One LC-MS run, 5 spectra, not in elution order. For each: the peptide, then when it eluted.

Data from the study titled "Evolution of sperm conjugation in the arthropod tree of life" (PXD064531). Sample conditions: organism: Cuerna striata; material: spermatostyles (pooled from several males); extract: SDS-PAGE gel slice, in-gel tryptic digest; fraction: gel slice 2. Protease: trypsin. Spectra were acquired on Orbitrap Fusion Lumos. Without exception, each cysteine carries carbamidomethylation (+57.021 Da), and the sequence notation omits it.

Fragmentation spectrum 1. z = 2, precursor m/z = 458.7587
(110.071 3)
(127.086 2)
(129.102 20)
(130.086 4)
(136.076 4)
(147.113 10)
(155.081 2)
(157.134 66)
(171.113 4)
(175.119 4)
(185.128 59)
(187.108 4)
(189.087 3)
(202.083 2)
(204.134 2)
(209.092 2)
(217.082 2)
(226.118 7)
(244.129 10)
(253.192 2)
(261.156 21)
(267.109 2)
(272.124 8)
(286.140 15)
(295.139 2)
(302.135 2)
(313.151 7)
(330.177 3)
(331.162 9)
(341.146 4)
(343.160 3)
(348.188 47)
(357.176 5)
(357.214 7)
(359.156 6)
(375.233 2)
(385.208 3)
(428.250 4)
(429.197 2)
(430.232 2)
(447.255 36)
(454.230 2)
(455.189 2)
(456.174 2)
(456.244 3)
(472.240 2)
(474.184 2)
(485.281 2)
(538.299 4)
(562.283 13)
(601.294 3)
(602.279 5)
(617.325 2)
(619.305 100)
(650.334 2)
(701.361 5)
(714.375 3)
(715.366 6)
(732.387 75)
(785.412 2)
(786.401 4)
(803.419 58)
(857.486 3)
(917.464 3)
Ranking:
#1 IAIGDVSNK (confidence 0.99)
Fragment matches:
147.113 y1
261.156 y2
348.188 y3
447.255 y4
562.283 y5
619.305 y6
732.387 y7
803.419 y8
185.128 b2
129.102 y1-H2O
130.086 y1-NH3
244.129 y2-NH3
330.177 y3-H2O
331.162 y3-NH3
430.232 y4-NH3
601.294 y6-H2O
602.279 y6-NH3
714.375 y7-H2O
715.366 y7-NH3
785.412 y8-H2O
786.401 y8-NH3
157.134 a2
171.113 IG internal
187.108 VS internal
202.083 SN internal
272.124 GDV internal
286.140 IGD internal
302.135 DVS internal
357.176 AIGD internal
359.156 GDVS internal
385.208 IGDV internal
Eluted at 47.0 min

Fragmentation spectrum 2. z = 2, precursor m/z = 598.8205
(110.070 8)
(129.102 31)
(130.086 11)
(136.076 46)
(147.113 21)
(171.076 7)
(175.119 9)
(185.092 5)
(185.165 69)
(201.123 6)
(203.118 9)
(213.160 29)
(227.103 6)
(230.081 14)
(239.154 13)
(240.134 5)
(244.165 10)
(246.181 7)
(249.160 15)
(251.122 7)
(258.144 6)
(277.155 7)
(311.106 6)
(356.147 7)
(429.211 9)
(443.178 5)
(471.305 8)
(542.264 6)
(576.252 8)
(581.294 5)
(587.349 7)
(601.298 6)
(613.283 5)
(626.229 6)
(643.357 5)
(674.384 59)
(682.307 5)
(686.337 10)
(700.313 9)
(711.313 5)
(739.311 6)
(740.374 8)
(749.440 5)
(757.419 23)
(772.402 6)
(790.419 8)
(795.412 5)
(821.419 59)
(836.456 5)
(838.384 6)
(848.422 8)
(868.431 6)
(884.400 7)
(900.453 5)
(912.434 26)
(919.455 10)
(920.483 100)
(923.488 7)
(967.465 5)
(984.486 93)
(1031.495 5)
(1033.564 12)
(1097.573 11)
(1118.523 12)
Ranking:
#1 VLYM(+15.99)SNNLVK (confidence 0.99)
Fragment matches:
147.113 y1
246.181 y2
587.349 y5
674.384 y6
821.419 y7
984.486 y8
1097.573 y9
213.160 b2
838.384 b7
129.102 y1-H2O
130.086 y1-NH3
757.419 y7-CH4SO
920.483 y8-CH4SO
1033.564 y9-CH4SO
185.165 a2
249.160 LY-CO internal
277.155 LY internal
311.106 YM(+15.99) internal
429.211 SNNL internal
136.076 immonium Y
Eluted at 55.0 min

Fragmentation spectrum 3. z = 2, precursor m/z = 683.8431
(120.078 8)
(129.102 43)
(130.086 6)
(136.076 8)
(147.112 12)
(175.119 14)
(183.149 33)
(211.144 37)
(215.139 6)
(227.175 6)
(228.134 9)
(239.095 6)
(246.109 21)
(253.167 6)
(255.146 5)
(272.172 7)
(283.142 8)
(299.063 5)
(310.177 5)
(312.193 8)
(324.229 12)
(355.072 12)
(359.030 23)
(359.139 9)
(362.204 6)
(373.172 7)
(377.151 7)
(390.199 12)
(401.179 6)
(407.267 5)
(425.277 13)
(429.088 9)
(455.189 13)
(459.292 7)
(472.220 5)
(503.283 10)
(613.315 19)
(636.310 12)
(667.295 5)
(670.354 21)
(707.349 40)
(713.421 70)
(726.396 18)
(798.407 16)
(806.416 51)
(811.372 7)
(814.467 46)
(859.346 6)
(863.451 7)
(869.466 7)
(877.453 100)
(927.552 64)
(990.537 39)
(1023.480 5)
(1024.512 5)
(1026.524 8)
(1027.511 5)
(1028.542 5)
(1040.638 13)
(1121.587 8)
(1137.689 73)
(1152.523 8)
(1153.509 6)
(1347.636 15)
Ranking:
#1 SGTMIAVANYSPR (confidence 0.99)
Fragment matches:
175.119 y1
272.172 y2
636.310 y5
707.349 y6
806.416 y7
877.453 y8
990.537 y9
1121.587 y10
246.109 b3
377.151 b4
255.146 y2-NH3
359.139 b4-H2O
472.220 b5-H2O
136.076 immonium Y
Another precursor seems to contribute: KTPIITPLINEK, charge 2, m/z 683.92; its peaks: y1 147.112, y3 390.199, y4 503.283, y6 713.421, y7 814.467, y8 927.552, y9 1040.638, y10 1137.689
Eluted at 65.5 min

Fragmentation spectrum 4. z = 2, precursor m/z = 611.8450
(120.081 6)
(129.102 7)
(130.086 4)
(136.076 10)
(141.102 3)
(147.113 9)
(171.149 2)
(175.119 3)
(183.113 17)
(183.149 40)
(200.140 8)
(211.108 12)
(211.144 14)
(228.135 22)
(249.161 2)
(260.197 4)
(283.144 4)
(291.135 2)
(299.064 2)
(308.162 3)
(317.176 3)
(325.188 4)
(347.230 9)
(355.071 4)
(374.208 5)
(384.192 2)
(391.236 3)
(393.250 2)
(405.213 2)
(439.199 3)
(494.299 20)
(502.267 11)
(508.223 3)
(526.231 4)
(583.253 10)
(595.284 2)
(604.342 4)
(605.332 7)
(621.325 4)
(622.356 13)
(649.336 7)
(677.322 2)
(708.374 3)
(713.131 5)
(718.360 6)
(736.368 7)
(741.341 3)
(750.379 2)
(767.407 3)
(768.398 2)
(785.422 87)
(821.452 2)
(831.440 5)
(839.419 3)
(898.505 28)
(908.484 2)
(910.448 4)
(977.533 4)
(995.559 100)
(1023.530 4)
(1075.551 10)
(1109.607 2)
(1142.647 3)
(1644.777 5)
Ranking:
#1 INPIYQFSLK (confidence 0.99)
Fragment matches:
147.113 y1
260.197 y2
347.230 y3
494.299 y4
622.356 y5
785.422 y6
898.505 y7
995.559 y8
1109.607 y9
228.135 b2
325.188 b3
129.102 y1-H2O
130.086 y1-NH3
604.342 y5-H2O
605.332 y5-NH3
767.407 y6-H2O
768.398 y6-NH3
211.108 b2-NH3
308.162 b3-NH3
200.140 a2
183.149 PI-CO internal
211.144 PI internal
374.208 PIY internal
405.213 IYQ internal
439.199 YQF internal
502.267 PIYQ internal
526.231 YQFS internal
649.336 PIYQF internal
736.368 PIYQFS internal
120.081 immonium F
136.076 immonium Y
Another precursor seems to contribute: VVLAMLYEGAR, charge 2, m/z 611.34; its peaks: y1 175.119, y5 595.284, y6 708.374, y8 910.448, y9 1023.530
Eluted at 84.6 min

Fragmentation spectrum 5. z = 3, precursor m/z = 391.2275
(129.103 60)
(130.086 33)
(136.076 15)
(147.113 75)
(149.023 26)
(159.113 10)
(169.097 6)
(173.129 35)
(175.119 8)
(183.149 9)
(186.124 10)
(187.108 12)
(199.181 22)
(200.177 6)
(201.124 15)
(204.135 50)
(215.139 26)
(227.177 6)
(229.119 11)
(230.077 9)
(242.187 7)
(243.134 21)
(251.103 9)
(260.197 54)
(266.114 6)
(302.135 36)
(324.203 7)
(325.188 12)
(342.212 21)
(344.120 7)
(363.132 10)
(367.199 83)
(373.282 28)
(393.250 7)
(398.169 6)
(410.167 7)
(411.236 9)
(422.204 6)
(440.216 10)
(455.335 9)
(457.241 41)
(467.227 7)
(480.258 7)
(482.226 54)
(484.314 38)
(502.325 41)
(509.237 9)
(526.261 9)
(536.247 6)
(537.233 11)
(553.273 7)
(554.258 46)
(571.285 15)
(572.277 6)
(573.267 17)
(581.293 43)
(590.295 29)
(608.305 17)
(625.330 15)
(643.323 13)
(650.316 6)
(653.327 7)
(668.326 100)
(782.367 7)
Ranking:
#1 KVNDNVEIIK (confidence 0.99)
Fragment matches:
147.113 y1
260.197 y2
373.282 y3
502.325 y4
342.212 b3
457.241 b4
571.285 b5
129.103 y1-H2O
130.086 y1-NH3
242.187 y2-H2O
484.314 y4-H2O
324.203 b3-H2O
325.188 b3-NH3
440.216 b4-NH3
553.273 b5-H2O
554.258 b5-NH3
653.327 b6-NH3
782.367 b7-NH3
200.177 a2
344.120 NDN internal
Eluted at 44.9 min